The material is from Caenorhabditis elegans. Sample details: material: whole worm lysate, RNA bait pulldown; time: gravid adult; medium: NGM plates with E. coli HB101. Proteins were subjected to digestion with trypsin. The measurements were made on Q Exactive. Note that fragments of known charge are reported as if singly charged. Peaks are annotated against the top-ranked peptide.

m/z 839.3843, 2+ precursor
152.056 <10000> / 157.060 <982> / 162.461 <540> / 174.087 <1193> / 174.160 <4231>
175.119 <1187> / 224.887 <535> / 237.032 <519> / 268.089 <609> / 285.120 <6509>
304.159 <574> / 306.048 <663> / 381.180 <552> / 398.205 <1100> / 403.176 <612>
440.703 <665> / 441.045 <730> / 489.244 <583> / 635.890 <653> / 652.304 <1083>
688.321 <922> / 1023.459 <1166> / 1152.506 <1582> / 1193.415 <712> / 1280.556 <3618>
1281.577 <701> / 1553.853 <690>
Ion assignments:
175.119 y1
304.159 y2
489.244 y4
652.304 y5
1023.459 y8
1152.506 y9
1280.556 y10
157.060 b1
285.120 b2
398.205 b3
688.321 y11-H2O 2+
268.089 b2-NH3
381.180 b3-NH3
Top hit: (fo)-QQLQEANWYANER 0.90
Theoretical neutral mass: 1676.7543 Da; Share of listed intensity explained: 48%; Bond coverage: 9 of 12; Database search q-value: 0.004; Protein match: AMPK1_CBM domain-containing protein (CELE_F46H5.7, H2L049); Taxon: Caenorhabditis elegans